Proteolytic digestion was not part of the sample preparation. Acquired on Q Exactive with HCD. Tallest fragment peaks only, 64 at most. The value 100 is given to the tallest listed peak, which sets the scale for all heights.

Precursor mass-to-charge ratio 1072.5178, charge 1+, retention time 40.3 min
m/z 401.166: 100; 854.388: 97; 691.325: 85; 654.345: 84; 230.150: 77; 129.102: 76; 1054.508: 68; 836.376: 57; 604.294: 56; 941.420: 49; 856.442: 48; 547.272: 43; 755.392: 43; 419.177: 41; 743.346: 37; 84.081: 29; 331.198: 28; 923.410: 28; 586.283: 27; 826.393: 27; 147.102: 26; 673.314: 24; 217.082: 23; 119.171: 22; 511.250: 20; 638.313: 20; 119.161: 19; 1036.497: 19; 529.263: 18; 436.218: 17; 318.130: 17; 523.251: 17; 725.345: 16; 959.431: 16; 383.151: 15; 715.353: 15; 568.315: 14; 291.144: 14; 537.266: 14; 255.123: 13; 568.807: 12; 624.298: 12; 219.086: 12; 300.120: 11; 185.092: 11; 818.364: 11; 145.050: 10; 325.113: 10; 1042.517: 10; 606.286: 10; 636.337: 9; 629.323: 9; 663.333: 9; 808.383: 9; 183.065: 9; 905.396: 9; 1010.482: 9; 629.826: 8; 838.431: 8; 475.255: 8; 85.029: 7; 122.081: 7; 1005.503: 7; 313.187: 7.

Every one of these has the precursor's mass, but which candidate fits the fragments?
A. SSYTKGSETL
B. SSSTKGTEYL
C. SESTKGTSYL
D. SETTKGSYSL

D, peptide SETTKGSYSL. In terms of matched b and y ions, the counts are 2 for A, 1 for B, 4 for C and 11 for D.

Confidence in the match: very high
Explained peaks: 654.345 y6 | 755.392 y7 | 856.442 y8 | 217.082 b2 | 318.130 b3 | 419.177 b4 | 547.272 b5 | 604.294 b6 | 691.325 b7 | 854.388 b8 | 941.420 b9 | 636.337 y6-H2O | 838.431 y8-H2O | 529.263 b5-H2O | 586.283 b6-H2O | 673.314 b7-H2O | 836.376 b8-H2O | 923.410 b9-H2O | 663.333 a7 | 826.393 a8 | 1054.508 precursor-H2O | 230.150 TK internal | 313.187 TTK-H2O internal | 331.198 TTK internal | 436.218 KGSY internal | 84.081 immonium K-NH3